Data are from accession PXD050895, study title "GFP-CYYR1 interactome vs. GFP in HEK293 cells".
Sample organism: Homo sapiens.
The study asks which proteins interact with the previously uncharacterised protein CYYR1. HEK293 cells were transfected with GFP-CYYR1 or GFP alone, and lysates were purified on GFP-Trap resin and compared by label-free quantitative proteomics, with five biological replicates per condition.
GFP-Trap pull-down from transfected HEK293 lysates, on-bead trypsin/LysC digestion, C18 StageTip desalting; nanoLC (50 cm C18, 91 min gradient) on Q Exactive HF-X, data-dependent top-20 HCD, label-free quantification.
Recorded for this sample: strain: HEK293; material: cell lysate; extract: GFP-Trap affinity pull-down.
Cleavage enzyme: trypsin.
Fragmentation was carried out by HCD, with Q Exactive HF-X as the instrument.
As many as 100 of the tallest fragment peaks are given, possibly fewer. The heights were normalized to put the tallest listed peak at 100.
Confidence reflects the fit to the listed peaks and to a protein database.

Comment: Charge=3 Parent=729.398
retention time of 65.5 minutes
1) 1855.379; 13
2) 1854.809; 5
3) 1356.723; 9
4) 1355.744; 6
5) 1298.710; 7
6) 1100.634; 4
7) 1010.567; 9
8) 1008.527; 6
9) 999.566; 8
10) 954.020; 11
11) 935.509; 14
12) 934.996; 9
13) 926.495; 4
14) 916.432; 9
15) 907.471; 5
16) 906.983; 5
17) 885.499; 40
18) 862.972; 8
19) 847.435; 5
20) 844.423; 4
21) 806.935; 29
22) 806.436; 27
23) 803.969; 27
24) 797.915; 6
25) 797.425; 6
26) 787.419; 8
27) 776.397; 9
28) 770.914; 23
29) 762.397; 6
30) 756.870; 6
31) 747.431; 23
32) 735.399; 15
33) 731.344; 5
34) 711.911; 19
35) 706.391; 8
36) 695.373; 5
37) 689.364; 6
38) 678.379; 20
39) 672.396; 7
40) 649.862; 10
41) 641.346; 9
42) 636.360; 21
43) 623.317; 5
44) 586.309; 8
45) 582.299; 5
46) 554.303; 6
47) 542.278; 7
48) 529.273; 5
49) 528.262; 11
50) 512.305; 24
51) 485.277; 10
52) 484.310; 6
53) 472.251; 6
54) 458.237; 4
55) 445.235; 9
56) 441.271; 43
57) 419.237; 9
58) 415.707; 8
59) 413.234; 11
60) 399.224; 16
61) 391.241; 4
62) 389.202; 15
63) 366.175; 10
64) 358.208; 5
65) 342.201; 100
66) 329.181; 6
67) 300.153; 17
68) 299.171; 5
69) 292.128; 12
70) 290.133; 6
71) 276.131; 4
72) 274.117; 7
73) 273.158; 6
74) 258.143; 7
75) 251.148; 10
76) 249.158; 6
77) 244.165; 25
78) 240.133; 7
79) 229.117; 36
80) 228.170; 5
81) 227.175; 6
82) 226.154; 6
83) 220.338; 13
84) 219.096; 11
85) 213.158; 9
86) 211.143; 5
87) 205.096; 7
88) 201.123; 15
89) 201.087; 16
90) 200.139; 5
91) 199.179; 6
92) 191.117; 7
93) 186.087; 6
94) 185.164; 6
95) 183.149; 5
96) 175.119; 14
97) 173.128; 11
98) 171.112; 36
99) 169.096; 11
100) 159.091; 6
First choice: VAFGSLAANGPTTLVDKVSNPK - 99%
Modified residues: none
Bond coverage: 15 of 21
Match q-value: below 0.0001
Source protein: Nuclear pore complex protein Nup50 (NUP50, Q9UKX7)
Labelled peaks: y(2) +PK (244.17); y(3) +N (358.21); y(4) +S (445.24); y(6) +KV (672.40); y(7) +D (787.42); y(9) +LV (999.57); y(10) +T (1100.63); y(12) +PT (1298.71); y(12)(2+) (649.86); y(13) +G (1355.74); y(13)(2+) (678.38); y(14)(2+) +N (735.40); y(15)(2+) +A (770.91); y(16)(2+) +A (806.44); y(17)(2+) +L (862.97); y(19)(2+) +GS (935.00); y(20)(2+) +F (1008.53); b(2) +VA (171.11); y(2)-H2O (226.15); y(12)-NH3(2+) (641.35); y(15)-NH3(2+) (762.40); y(16)-H2O(2+) (797.43); y(16)-NH3(2+) (797.92); y(19)-NH3(2+) (926.50); internal GSL-H2O (240.13); internal GSL (258.14); internal FGS-H2O (274.12); internal AFG (276.13); internal FGS (292.13); internal PTT (300.15); internal GSLA (329.18); internal PTTL (413.23); internal PTTLV (512.31); y(16)(2+) M+1 (806.94)